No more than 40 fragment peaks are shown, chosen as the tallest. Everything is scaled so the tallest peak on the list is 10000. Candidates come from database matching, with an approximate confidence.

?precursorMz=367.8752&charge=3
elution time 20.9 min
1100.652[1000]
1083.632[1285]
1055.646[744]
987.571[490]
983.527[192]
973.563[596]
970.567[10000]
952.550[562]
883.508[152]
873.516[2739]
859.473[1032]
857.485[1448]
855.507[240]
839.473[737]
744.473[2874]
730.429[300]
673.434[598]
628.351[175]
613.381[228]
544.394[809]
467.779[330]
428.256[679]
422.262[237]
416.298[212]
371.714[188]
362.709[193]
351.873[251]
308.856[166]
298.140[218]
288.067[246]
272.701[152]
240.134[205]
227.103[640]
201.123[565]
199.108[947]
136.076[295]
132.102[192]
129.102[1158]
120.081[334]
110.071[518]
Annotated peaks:
132.102: y1 +L
416.298: y3 +RK
544.394: y4 +K
272.701: y4(2+)
673.434: y5 +E
744.473: y6 +A
873.516: y7 +E
970.567: y8 +P
855.507: y7-H2O
428.256: y7-H2O(2+)
952.550: y8-H2O
199.108: int PE-CO
227.103: int PE
298.140: int PEA
Candidate: MPEAEKRKL
Probability correct: 0.99
Modifications: none
Molecular formula: C47H84N14O14S
Precursor mass error: +2.3 ppm
Explained intensity: 61%
Bonds covered: 7 of 8
Source protein: Peroxisome proliferator-activated receptor delta (PPARD, Q03181)
Location: 148-156
Protein's organism: Homo sapiens

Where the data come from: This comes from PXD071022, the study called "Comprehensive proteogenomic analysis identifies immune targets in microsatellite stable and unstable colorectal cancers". The sample was taken from Homo sapiens. The sample: material: primary tumor tissue (large intestine); clinical group: colorectal adenocarcinoma; extract: HLA class I peptides (W6/32 immunoprecipitation). Was there a digestion step? No, the peptides were measured without protease treatment. The mass spectrometer was Orbitrap Ascend.